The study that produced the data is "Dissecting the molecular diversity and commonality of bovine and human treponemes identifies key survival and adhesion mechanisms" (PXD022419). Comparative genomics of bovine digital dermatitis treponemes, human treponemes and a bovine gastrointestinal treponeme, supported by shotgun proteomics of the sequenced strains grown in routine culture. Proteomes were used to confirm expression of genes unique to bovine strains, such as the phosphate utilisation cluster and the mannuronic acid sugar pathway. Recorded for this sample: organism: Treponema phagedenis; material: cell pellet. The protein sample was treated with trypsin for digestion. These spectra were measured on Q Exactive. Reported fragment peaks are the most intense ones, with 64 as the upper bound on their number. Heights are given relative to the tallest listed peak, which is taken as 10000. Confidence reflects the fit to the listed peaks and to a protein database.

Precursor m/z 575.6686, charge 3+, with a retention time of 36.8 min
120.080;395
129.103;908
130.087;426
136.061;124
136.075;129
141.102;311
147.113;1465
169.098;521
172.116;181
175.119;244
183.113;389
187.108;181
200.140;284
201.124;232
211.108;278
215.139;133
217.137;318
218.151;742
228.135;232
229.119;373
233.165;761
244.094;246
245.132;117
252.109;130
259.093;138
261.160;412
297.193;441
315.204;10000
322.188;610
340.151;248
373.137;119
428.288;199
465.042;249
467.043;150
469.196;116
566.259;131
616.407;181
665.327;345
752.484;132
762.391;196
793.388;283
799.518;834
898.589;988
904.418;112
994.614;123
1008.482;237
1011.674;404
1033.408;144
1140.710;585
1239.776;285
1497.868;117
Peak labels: y1-H2O 129.103, y1-NH3 130.087, y1 147.113, a2 200.140, int. EV-CO 201.124, b2-NH3 211.108, b2 228.135, int. EV 229.119, int. NE 244.094, int. EE 259.093, y5++ 315.204, b3-NH3 340.151, int. NEE 373.137, b4-NH3 469.196, y7 799.518, y8 898.589, y9 1011.674, y10 1140.710, y11 1239.776, y13 1497.868
First choice: LNEEVEIVGIRPTKK
Est. probability: 99%
Mods: none
Molecular formula: C76H133N21O24
Calculated mass: 1723.9832 Da
Error: +0.4 ppm
Matched intensity: 68%
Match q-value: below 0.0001